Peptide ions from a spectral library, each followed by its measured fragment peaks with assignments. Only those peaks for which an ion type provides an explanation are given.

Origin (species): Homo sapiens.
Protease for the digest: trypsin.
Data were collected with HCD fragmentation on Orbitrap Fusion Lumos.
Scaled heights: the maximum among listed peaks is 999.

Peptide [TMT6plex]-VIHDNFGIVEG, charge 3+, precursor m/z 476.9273
110.071	70	immonium H
120.080	88	immonium F
187.071	342	y2-H2O
201.123	27	VE-CO internal
229.118	28	VE internal
230.170	105	whole tag
290.194	86	b3^2
329.239	58	b1
347.708	218	b4^2
395.724	83	b5-H2O^2
396.220	34	b5-NH3^2
404.730	555	b5^2
442.323	132	b2
469.258	72	b6-H2O^2
497.769	46	b7-H2O^2
498.262	147	b7-NH3^2
506.775	999	b7^2
551.389	20	a3
563.315	25	b8^2
579.381	75	b3
694.408	64	b4
808.451	42	b5
1012.540	61	b7
Confidence: 0.99

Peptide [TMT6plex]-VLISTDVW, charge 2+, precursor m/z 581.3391
159.092	61	immonium W
205.097	157	y1
217.082	18	TD internal
230.170	44	whole tag
286.104	28	STD-H2O internal
301.244	33	a1
304.114	16	STD internal
304.166	25	y2
329.239	112	b1
414.328	11	a2
442.323	246	b2
527.412	20	a3
555.407	249	b3
624.429	34	b4-H2O
642.439	90	b4
725.475	46	b5-H2O
743.485	35	b5
840.501	43	b6-H2O
858.512	999	b6
929.585	44	a7
957.579	91	b7
Confidence: 0.99

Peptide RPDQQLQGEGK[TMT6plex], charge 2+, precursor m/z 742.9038
230.170	249	whole tag
254.160	145	b2
352.161	93	b3-NH3
369.188	506	b3
376.275	63	y1
433.297	200	y2
497.247	49	b4
562.338	38	y3
619.361	155	y4
733.898	250	precursor-H2O^2
734.391	999	precursor-NH3^2
738.391	36	b6
747.419	101	y5
860.502	60	y6
866.449	43	b7
988.556	46	y7
1024.512	55	a9
1035.481	45	b9-NH3
1052.506	102	b9
1098.612	36	y8-H2O
1099.589	66	y8-NH3
1109.527	39	b10
1116.618	235	y8
1214.614	63	y9-NH3
1231.645	59	y9
Confidence: 0.99

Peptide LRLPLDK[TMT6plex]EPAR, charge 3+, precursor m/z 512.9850
158.092	128	y1-NH3
175.118	908	y1
230.169	927	whole tag
253.165	875	b2-NH3
270.192	276	b2
326.180	160	y3-NH3
343.209	671	y3
383.277	127	b3
385.563	140	y8^3
415.259	675	y5^2
472.770	143	y6^2
487.306	161	K[TMT6plex]E internal
529.314	153	y7^2
533.349	281	b7^2
577.840	999	y8^2
597.873	865	b8^2
634.382	748	y9^2
646.391	198	b9^2
681.913	421	b10^2
708.438	639	b6
Confidence: 0.99